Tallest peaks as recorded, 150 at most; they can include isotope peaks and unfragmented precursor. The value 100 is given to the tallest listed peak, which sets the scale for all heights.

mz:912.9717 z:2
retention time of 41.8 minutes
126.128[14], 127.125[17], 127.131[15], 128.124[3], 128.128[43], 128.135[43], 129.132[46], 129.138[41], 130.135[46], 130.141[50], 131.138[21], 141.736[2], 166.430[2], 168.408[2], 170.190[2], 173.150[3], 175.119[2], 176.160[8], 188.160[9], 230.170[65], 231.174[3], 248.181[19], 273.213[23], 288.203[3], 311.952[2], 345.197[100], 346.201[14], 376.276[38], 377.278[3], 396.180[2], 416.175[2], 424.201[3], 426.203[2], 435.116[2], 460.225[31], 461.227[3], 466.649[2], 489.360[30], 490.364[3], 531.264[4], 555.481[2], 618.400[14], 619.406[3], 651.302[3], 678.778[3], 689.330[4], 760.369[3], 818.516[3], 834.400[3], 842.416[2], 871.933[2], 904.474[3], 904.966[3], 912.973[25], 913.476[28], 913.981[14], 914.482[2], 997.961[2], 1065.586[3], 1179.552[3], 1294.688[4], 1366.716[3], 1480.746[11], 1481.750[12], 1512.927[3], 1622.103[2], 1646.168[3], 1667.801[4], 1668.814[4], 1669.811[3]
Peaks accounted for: 376.276: y1 +K(tmt); 489.360: y2 +L; 618.400: y3 +E; 818.516: y5 +SI; 1065.586: y7 +SC(cam); 1294.688: y10 +GTA; 1480.746: y12 +DA; 345.197: b1 +(tmt)-N(deam); 460.225: b2 +D; 531.264: b3 +A; 689.330: b5 +GT; 760.369: b6 +A; 912.973: precursor^2; 230.170: intact tag; 126.128: reporter ion; 127.125: reporter ion; 127.131: reporter ion; 128.124: reporter ion; 128.128: reporter ion; 128.135: reporter ion; 129.132: reporter ion; 129.138: reporter ion; 130.135: reporter ion; 130.141: reporter ion; 131.138: reporter ion; 231.174: intact tag M+1; 346.201: b1 M+1; 377.278: y1 M+1; 461.227: b2 M+1; 490.364: y2 M+1; 619.406: y3 M+1; 913.476: precursor^2 M+1; 913.981: precursor^2 M+2; 914.482: precursor^2 M+3; 1481.750: y12 M+1
Sequences that fit:
  (tmt)-N(deam)DAGTASC(cam)SIELK(tmt) 99%
Elemental formula: C70[13C]8H131N17[15N]2O28S
Calculated monoisotopic mass: 1823.9341 Da
Precursor mass error: -2.9 ppm
Matched intensity: 85%
Backbone bonds with an ion: 9 of 12
From protein: Titin (Ttn, A2ASS6)
Order not fixed by the main ion series: G4-T5, S7-C8, S9-I10

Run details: The sample is from Mus musculus. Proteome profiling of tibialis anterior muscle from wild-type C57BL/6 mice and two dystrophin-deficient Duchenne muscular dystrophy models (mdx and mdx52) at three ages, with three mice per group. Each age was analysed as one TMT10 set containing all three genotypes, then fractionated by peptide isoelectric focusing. Experimental condition: strain: C57BL/6 background; material: tibialis anterior muscle; health: mixed: healthy and Duchenne muscular dystrophy models; time: 16 weeks of age; multiplexed genotypes: wild type, mdx, mdx52 (3 mice each); fraction: IEF fraction 02. The digest was prepared with trypsin. Fragmentation was carried out by HCD, with Q Exactive as the instrument.